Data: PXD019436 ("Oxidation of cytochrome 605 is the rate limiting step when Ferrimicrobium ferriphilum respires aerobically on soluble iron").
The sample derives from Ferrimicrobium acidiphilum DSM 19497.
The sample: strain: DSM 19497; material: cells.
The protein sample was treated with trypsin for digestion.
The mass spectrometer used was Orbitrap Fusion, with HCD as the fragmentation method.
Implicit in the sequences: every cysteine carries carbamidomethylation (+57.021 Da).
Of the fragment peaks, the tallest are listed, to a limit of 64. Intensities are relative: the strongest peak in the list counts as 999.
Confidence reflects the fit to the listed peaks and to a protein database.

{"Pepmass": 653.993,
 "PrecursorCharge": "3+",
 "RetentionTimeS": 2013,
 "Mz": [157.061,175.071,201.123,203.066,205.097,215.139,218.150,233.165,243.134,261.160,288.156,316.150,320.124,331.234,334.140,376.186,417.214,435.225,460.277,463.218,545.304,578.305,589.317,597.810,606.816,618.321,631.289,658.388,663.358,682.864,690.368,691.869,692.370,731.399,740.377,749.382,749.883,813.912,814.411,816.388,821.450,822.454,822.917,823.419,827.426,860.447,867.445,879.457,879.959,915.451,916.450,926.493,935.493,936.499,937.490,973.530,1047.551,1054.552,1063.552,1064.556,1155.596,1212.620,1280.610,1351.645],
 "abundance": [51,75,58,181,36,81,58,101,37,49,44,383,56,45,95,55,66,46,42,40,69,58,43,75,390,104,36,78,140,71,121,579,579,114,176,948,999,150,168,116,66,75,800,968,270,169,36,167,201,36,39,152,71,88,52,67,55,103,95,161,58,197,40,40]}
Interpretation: SDLFDGLGTQVHTEELAK (very high)
Modifications: none | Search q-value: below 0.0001 | Source protein: 2-isopropylmalate synthase (leuA1, A0A0D8FWY0) | Protein positions: 250-267 | Observed mass: 1958.957 Da | Order not shown by the fragments: S1-D2, A17-K18
Ions assigned: y14++ isotope = 749.883 | y15++ isotope = 823.419 | y14++ = 749.382 | y15++ = 822.917 | y13++ = 691.869 | y13++ isotope = 692.370 | y11++ = 606.816 | b3 = 316.150 | y7 = 827.426 | y16++ isotope = 879.959 | y11 = 1212.620 | b2 = 203.066 | y14-H2O++ = 740.377 | y15-H2O++ isotope = 814.411 | y16++ = 879.457 | y8 = 926.493 | y15-H2O++ = 813.912 | y12++ = 663.358 | y6 = 690.368 | y9 = 1054.552 | internal LF-CO = 233.165 | y11-H2O++ = 597.810 | a2 = 175.071 | y13-H2O++ = 682.864 | y10 = 1155.596 | y2 = 218.150 | y10++ = 578.305 | y2-NH3 = 201.123 | internal FDG = 320.124 | internal DLF = 376.186 | internal LF = 261.160 | a4 = 435.225 | y3 = 331.234 | a3 = 288.156 | y5 = 589.317 | y4 = 460.277 | b4 = 463.218
Looks chimeric with: EIGANYLDLAAR (2+), giving b2 = 243.134 | y5 = 545.304 | y6 = 658.388 | y7 = 821.450 | y8 = 935.493 | y10 = 1063.552